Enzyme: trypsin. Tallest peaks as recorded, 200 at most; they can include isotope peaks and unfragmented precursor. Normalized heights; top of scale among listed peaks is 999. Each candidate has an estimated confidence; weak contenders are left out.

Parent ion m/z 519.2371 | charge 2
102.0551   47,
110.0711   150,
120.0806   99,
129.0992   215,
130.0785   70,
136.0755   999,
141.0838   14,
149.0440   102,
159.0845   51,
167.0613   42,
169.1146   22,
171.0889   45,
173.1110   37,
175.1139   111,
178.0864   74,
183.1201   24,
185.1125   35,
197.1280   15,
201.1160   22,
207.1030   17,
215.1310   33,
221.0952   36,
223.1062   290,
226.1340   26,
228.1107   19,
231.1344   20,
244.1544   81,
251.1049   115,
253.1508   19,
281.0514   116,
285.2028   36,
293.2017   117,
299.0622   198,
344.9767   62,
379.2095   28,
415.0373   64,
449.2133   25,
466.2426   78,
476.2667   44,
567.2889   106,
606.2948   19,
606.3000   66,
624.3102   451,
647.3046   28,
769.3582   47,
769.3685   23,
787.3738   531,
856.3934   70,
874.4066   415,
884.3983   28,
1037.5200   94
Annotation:
y3 +GFR	379.2095
y4 +S	466.2426
y5 +T	567.2889
y6 +G	624.3102
y7 +Y	787.3738
y8 +S	874.4066
b2 +YS	251.1049
y4-NH3	449.2133
y6-H2O	606.3000
y7-H2O	769.3582
y8-H2O	856.3934
a2	223.1062
imm(F)	120.0806
imm(Y)	136.0755
Proposed peptides:
#1 YSYGTSGFR (confidence 99%)
Modifications: none
Molecular formula: C47H64N12O15
Error: -1.7 ppm
Intensity explained: 61%
Bond coverage: 6 of 8
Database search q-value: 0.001
Observed mass: 1036.460 Da
Order taken from the database: G7-R9